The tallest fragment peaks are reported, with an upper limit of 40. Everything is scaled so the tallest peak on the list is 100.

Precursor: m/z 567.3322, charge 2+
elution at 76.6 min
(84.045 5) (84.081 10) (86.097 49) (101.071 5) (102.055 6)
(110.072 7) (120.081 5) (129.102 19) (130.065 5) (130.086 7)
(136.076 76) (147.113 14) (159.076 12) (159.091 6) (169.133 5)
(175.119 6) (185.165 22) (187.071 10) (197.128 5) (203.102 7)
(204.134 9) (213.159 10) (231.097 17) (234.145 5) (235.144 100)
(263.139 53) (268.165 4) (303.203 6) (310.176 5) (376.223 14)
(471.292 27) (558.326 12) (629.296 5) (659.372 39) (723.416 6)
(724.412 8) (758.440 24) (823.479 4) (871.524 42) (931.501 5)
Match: YVLVTSPAVGK
Probability correct: 99%
Elemental formula: C53H88N12O15 | Error: +0.6 ppm | Backbone bonds with an ion: 8 of 10 | Measured neutral mass: 1132.650 Da | Specificity: one end was not made by the enzyme | Order taken from the database: Y1-V2, P7-A8
Fragment ions:
(84.045 5) [n/a] (84.081 10) [imm. K-NH3] (86.097 49) [imm. L/I] (101.071 5) [n/a] (102.055 6) [n/a]
(110.072 7) [n/a] (120.081 5) [n/a] (129.102 19) [y1-H2O] (130.065 5) [n/a] (130.086 7) [y1-NH3]
(136.076 76) [imm. Y] (147.113 14) [y1] (159.076 12) [n/a] (159.091 6) [n/a] (169.133 5) [n/a]
(175.119 6) [n/a] (185.165 22) [VL-CO internal] (187.071 10) [n/a] (197.128 5) [n/a] (203.102 7) [n/a]
(204.134 9) [y2] (213.159 10) [VL internal] (231.097 17) [n/a] (234.145 5) [n/a] (235.144 100) [a2]
(263.139 53) [b2] (268.165 4) [PAV internal] (303.203 6) [y3] (310.176 5) [n/a] (376.223 14) [b3]
(471.292 27) [y5] (558.326 12) [y6] (629.296 5) [n/a] (659.372 39) [y7] (723.416 6) [n/a]
(724.412 8) [n/a] (758.440 24) [y8] (823.479 4) [n/a] (871.524 42) [y9] (931.501 5) [n/a]

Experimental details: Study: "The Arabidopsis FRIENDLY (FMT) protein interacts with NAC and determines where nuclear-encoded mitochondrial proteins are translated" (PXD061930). This one is from Arabidopsis thaliana. The protein sample was treated with trypsin for digestion. Acquisition was done on Q Exactive Plus.